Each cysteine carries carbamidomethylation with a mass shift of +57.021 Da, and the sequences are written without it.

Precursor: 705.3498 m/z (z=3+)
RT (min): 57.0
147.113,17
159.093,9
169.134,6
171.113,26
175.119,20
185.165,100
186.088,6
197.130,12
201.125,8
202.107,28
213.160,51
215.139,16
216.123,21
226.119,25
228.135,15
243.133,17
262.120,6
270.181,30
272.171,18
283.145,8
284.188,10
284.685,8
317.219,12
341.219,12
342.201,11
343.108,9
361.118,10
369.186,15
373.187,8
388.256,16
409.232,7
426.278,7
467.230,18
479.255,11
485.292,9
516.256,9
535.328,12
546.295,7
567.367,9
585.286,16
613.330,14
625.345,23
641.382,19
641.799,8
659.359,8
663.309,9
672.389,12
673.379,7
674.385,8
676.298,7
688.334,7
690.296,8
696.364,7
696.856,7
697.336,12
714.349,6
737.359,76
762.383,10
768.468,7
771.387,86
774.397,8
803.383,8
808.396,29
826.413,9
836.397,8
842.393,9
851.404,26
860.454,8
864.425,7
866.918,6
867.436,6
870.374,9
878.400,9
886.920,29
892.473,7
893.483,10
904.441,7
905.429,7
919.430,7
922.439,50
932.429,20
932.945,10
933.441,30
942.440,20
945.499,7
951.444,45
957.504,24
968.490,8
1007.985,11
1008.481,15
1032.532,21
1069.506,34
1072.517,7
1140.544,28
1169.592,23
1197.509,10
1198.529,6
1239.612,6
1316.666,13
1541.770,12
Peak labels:
147.11 → y1
317.22 → y3
388.26 → y4
535.33 → y5
672.39 → y6
945.50 → y8
1032.53 → y9
1169.59 → y10
1316.67 → y11
1541.77 → y13
771.39 → y13^2+
851.40 → y14^2+
886.92 → y15^2+
951.44 → y16^2+
1007.99 → y17^2+
213.16 → b2
342.20 → b3
714.35 → y12-17^2+
762.38 → y13-18^2+
842.39 → y14-18^2+
942.44 → y16-18^2+
185.17 → a2
343.11 → int(EAC-18)
361.12 → int(EAC)
373.19 → int(PQF)
1008.48 → y17^2+ iso1
Potential peptides: {"VLEACPQFHSCIHFAGLK": "99%"}
Backbone bonds with an ion: 14 of 17; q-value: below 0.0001; Organism: Ectocarpus siliculosus; Residues whose order the peaks leave open: P6-Q7, C11-I12, G16-L17

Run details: Taxon: Ectocarpus siliculosus. Sample details: strain: Ec32; material: histones from isolated nuclei; extract: acid-extracted histones, SDS-PAGE gel band, protease digest. Cleaved with trypsin. Mass spectrometer Q Exactive HF-X, fragmentation HCD.